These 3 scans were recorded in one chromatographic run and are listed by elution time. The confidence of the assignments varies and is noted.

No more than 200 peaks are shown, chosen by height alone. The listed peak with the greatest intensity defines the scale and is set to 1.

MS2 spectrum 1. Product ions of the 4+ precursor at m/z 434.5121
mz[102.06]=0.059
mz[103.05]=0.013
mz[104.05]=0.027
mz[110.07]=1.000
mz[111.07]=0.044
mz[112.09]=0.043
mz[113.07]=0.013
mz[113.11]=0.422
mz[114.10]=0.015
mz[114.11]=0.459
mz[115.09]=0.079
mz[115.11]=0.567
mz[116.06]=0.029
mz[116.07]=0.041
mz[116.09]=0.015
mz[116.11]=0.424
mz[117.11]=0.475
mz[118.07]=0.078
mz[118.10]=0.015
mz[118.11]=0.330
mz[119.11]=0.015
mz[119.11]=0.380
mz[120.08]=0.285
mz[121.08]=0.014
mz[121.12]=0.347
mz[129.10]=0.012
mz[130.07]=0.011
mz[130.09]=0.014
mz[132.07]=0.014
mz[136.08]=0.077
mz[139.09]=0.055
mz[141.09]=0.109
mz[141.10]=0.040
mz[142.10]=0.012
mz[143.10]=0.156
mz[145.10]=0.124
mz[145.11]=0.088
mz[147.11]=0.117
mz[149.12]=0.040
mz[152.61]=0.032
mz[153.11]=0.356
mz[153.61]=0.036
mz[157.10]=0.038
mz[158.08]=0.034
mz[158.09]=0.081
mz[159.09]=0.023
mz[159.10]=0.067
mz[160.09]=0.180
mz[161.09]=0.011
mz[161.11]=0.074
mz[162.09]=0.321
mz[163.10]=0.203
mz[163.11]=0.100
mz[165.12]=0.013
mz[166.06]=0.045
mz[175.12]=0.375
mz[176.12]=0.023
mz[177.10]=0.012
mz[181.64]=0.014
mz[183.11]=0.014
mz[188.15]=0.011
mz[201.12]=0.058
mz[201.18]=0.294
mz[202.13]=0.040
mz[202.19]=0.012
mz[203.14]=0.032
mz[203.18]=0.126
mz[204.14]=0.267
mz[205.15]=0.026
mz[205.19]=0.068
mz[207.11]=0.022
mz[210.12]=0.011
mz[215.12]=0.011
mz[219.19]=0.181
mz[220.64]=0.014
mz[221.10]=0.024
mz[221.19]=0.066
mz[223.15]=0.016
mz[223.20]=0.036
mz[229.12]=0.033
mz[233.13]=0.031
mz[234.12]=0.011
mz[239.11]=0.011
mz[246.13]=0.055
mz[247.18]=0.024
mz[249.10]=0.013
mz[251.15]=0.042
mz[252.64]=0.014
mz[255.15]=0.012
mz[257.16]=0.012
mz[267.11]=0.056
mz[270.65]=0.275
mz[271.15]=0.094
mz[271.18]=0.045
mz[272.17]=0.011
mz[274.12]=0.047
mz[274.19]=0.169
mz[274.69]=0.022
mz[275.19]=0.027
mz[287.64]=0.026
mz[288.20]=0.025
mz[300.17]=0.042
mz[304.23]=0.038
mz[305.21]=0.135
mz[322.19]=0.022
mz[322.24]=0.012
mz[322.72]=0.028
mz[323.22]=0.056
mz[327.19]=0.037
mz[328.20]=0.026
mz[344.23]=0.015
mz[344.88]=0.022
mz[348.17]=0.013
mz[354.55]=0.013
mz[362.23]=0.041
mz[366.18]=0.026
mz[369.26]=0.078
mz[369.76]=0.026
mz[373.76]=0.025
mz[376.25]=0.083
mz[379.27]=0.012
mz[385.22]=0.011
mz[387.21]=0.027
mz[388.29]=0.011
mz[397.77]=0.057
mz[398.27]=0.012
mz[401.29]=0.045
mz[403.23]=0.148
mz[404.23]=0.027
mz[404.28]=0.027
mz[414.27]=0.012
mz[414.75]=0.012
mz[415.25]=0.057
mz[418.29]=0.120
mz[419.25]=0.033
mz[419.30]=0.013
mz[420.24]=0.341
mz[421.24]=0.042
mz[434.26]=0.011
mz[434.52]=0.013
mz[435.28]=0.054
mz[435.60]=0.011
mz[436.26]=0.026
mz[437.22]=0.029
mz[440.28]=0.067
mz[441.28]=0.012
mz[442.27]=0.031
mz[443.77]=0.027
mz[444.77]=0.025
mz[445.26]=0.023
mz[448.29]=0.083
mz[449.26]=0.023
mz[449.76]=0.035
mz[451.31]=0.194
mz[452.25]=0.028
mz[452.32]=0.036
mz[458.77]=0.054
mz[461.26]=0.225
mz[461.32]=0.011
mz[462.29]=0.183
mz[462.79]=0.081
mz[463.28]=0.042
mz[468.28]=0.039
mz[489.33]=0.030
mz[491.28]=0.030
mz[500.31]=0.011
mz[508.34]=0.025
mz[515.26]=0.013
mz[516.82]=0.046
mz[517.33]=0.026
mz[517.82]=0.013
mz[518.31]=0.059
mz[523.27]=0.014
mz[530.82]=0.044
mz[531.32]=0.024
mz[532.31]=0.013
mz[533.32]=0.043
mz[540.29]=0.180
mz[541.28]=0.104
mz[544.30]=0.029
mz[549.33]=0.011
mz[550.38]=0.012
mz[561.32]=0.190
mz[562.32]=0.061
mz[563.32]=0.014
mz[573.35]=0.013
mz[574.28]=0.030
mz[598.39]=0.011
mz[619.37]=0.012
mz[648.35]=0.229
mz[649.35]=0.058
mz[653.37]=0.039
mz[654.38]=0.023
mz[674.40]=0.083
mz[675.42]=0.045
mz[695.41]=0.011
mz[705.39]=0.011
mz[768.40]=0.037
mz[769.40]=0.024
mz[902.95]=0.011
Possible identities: {"[iTRAQ8plex]-K[iTRAQ8plex]GEHIC[Carbamidomethyl]LIR isolated at M+1": "high"}
PTMs: an iTRAQ 8-plex tag on the N-terminus, an iTRAQ 8-plex tag on K1 and carbamidomethylation on C6
Theoretical neutral mass: 1733.0232 Da
Backbone bonds with an ion: 8 of 8
Measured neutral mass: 1734.019 Da (M+1 peak)
Residues the ladder does not order: none
Interpreted peaks:
175.12	y1
288.20	y2
401.29	y3
561.32	y4
674.40	y5
369.26	b1 2+
397.77	b2 2+
462.29	b3 2+
530.82	b4 2+
445.26	b6 3+
158.09	y1-NH3
271.18	y2-NH3
544.30	y4-NH3
387.21	internal IC[Carbamidomethyl]L
437.22	internal GEHI
102.06	Imm-E
110.07	Imm-H
112.09	Imm-R-NH3
113.11	reporter
114.10	reporter
114.11	reporter
115.11	reporter
116.11	reporter
117.11	reporter
118.10	reporter
118.11	reporter
119.11	reporter
119.11	reporter
121.12	reporter
111.07	Imm-H iso1
176.12	y1 iso1
369.76	b1 2+ iso1
398.27	b2 2+ iso1
462.79	b3 2+ iso1
531.32	b4 2+ iso1
562.32	y4 iso1

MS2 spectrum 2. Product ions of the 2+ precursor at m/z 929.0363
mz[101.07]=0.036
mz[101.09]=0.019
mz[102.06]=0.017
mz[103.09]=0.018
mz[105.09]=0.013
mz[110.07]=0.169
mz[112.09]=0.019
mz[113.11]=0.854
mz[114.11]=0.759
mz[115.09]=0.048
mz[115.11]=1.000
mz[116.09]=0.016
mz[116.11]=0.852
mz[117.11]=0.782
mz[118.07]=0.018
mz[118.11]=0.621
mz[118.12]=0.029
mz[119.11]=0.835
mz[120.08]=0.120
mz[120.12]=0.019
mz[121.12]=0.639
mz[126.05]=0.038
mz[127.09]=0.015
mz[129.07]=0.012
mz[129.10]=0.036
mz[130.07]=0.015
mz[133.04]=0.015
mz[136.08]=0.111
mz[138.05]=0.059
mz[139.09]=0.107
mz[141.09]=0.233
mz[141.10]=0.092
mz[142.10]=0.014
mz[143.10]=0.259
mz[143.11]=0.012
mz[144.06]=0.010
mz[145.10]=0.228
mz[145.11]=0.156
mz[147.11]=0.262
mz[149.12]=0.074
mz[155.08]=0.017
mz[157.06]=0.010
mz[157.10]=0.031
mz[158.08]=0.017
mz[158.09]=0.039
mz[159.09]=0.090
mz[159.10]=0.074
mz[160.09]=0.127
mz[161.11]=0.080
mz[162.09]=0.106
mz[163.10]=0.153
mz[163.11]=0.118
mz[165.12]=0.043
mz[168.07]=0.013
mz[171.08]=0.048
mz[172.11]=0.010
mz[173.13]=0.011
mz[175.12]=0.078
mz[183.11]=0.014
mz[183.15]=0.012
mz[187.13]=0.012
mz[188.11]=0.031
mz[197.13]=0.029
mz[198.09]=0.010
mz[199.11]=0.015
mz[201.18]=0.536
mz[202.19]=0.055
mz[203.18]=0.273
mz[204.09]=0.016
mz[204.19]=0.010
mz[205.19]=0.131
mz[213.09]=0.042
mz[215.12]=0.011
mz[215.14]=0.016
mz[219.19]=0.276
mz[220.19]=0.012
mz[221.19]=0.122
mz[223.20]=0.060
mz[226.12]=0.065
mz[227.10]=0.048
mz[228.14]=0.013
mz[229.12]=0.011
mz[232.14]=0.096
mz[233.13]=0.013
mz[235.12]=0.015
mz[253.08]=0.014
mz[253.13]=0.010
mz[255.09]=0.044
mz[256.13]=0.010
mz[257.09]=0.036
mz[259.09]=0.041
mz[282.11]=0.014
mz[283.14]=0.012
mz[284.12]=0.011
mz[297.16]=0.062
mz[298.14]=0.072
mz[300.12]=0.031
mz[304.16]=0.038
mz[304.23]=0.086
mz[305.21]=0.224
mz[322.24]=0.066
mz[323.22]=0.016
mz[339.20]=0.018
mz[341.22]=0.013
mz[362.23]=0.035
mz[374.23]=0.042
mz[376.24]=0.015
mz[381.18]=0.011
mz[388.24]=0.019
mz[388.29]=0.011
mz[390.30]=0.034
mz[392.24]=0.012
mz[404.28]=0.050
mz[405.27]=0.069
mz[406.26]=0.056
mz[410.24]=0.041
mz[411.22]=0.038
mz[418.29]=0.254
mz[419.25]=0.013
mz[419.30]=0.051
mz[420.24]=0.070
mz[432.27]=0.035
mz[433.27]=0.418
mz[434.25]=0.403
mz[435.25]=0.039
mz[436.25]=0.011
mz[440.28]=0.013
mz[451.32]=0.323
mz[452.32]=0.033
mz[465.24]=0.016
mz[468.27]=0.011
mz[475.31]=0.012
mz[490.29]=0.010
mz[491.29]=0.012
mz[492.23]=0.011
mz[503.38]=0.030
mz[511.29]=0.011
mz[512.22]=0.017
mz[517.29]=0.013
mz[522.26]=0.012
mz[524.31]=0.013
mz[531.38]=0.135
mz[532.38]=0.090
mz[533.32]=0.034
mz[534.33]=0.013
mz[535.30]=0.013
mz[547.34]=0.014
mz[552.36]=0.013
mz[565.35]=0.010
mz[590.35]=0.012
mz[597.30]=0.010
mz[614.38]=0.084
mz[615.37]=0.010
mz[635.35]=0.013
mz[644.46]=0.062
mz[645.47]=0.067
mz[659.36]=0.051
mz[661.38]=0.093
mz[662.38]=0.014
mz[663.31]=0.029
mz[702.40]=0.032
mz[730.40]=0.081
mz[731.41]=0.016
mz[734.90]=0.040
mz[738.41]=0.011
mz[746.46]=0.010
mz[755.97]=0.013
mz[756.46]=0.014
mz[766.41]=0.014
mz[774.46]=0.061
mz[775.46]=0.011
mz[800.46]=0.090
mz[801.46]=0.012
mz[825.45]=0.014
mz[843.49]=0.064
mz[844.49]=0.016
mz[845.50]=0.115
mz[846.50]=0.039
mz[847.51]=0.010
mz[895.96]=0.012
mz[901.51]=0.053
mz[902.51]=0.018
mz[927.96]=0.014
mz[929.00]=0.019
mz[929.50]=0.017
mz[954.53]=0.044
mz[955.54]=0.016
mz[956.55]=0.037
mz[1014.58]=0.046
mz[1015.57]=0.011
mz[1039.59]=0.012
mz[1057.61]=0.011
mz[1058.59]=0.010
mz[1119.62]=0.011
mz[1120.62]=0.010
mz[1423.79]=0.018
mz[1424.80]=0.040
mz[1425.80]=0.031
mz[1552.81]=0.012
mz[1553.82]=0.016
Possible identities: {"[iTRAQ8plex]-QPQ[Deamidated]AIITWYK[iTRAQ8plex]": "fairly high", "[iTRAQ8plex]-Q[Deamidated]PQAIITWYK[iTRAQ8plex]": "very low"}
Same sequence; the site is what is uncertain.
PTMs: an iTRAQ 8-plex tag on the N-terminus, deamidation on Q3 and an iTRAQ 8-plex tag on K10
Theoretical neutral mass: 1856.0657 Da
Backbone bonds with an ion: 8 of 9
Measured neutral mass: 1856.058 Da
Residues the ladder does not order: P2-Q3
Interpreted peaks for the leading candidate:
451.32	y1
614.38	y2
800.46	y3
901.51	y4
1014.58	y5
1424.80	y9
433.27	b1
659.36	b3
730.40	b4
843.49	b5
956.55	b6
1057.61	b7
1039.59	b7-H2O
405.27	a1
101.07	Imm-Q
136.08	Imm-Y
159.09	Imm-W
305.21	cleaved tag
113.11	reporter
114.11	reporter
115.11	reporter
116.11	reporter
117.11	reporter
118.11	reporter
118.12	reporter
119.11	reporter
120.12	reporter
121.12	reporter
452.32	y1 iso1
731.41	b4 iso1
801.46	y3 iso1
844.49	b5 iso1
902.51	y4 iso1
1425.80	y9 iso1

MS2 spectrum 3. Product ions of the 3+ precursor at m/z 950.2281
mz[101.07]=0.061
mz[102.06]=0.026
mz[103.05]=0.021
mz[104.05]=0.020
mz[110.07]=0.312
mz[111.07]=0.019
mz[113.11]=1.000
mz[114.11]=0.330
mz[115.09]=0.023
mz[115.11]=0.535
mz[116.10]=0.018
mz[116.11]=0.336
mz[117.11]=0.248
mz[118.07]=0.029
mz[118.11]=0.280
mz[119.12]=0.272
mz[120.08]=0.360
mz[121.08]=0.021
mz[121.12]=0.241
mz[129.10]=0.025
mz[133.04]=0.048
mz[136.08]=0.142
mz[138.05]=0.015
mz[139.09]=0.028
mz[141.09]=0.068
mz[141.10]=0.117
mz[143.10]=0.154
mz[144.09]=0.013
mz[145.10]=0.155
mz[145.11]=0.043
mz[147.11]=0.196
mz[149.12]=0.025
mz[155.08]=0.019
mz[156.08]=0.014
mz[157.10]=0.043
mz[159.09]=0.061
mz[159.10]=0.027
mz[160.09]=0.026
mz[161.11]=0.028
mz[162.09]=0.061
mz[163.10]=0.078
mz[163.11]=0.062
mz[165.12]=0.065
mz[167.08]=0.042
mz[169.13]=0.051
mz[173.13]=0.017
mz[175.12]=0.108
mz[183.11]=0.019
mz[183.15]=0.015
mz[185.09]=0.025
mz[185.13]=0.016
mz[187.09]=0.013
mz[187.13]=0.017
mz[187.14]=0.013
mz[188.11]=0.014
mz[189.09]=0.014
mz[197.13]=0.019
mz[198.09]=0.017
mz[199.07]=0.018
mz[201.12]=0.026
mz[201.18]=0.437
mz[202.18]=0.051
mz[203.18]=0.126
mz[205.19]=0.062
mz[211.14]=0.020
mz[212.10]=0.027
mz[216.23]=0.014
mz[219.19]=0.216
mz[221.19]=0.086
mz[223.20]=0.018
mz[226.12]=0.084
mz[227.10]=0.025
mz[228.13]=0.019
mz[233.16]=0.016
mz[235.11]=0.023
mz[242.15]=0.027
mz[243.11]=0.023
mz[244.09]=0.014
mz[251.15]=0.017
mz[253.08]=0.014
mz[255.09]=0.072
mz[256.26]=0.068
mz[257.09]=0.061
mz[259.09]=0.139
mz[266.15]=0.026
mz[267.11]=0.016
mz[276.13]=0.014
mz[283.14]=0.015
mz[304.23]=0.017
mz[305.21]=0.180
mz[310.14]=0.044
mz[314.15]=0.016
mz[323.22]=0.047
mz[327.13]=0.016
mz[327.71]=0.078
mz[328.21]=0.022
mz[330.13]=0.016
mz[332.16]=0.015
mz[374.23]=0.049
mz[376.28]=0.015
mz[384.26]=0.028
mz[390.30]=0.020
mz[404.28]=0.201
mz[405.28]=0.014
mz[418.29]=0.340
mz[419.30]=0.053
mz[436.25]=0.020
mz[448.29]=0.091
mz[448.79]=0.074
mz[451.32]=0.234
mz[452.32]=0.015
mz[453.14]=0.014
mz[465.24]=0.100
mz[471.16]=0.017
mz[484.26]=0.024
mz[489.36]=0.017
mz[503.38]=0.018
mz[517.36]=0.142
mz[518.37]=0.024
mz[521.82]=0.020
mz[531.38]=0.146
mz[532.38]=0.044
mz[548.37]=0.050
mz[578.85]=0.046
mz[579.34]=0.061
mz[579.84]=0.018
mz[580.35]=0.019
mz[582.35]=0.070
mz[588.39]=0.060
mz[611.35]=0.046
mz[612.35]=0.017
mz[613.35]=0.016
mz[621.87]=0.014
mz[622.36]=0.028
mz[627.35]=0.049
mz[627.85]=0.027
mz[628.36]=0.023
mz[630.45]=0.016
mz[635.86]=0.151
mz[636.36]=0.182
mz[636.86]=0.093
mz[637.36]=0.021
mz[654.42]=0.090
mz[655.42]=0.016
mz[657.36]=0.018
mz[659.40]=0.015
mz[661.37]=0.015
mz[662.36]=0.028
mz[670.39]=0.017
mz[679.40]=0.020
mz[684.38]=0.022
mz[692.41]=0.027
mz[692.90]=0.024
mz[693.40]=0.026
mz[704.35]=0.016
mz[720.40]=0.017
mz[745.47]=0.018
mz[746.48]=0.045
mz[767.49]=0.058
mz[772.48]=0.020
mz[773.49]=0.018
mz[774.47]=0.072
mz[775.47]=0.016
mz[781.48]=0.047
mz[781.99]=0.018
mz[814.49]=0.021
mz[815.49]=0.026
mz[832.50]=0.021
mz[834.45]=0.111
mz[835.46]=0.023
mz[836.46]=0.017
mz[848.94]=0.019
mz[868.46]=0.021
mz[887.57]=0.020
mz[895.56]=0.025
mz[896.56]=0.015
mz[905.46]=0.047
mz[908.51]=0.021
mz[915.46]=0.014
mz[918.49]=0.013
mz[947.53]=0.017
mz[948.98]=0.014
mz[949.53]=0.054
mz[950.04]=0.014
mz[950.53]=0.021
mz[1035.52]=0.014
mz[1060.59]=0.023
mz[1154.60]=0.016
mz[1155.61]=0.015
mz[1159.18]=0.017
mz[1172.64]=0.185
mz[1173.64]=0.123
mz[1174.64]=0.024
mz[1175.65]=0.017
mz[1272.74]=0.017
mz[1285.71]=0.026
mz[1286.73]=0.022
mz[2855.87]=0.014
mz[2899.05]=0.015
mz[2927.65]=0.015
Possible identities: {"[iTRAQ8plex]-LLGWIQNK[iTRAQ8plex]LPQLPITNFSR isolated at M+2": "medium", "[iTRAQ8plex]-LLGWIQN[Deamidated]K[iTRAQ8plex]LPQLPITNFSR isolated at M+1": "very low", "[iTRAQ8plex]-LLGWIQ[Deamidated]NK[iTRAQ8plex]LPQLPITNFSR isolated at M+1": "very low"}
The extra dalton could be deamidation or an isotope peak.
Measured neutral mass: 2847.662 Da (M+2 peak)
Interpreted peaks for the leading candidate:
175.12	y1
834.45	y7
947.53	y8
1172.64	y10
1285.71	y11
418.29	b1
531.38	b2
588.39	b3
774.47	b4
887.57	b5
781.48	b8 2+
772.48	b8-H2O 2+
390.30	a1
503.38	a2
101.07	Imm-Q
159.09	Imm-W
305.21	cleaved tag
113.11	reporter
114.11	reporter
115.11	reporter
116.10	reporter
116.11	reporter
117.11	reporter
118.11	reporter
119.12	reporter
121.12	reporter
419.30	b1 iso1
532.38	b2 iso1
775.47	b4 iso1
835.46	y7 iso1
836.46	y7 iso2
1173.64	y10 iso1
1174.64	y10 iso2
1175.65	y10 iso3

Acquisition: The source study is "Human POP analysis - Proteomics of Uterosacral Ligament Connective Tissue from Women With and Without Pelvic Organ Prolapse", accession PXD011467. The sample under study is from Homo sapiens. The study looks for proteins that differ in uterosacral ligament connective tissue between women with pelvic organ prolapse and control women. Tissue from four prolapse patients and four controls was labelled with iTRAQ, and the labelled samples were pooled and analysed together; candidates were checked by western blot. The sample: material: uterosacral ligament connective tissue. The proteins had been digested by trypsin. Tandem mass spectra were obtained on Q Exactive.